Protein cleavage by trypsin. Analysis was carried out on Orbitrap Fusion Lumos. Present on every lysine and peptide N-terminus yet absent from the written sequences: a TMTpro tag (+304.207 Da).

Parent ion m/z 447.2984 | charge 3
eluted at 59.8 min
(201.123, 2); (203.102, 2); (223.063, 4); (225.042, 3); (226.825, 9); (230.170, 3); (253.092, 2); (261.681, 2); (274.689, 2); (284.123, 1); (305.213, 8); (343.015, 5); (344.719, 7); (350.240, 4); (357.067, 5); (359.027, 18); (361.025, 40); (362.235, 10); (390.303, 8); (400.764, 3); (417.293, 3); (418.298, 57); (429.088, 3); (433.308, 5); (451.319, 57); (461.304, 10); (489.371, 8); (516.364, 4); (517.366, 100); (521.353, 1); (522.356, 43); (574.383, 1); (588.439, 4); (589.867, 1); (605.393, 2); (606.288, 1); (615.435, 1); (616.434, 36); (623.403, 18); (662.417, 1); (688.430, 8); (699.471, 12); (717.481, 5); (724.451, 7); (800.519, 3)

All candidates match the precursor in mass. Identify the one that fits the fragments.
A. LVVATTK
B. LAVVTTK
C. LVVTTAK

C
The counts of b and y ions that match are 5 for A, 2 for B and 9 for C.

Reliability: 0.99
What each peak is:
451.319  y(1)
522.356  y(2)
261.681  y(2)^2+
623.403  y(3)
724.451  y(4)
418.298  b(1)
517.366  b(2)
616.434  b(3)
717.481  b(4)
433.308  y(1)-H2O
605.393  y(3)-H2O
699.471  b(4)-H2O
800.519  b(5)-H2O
390.303  a(1)
489.371  a(2)
588.439  a(3)
201.123  internal VT
203.102  internal TT
305.213  whole tag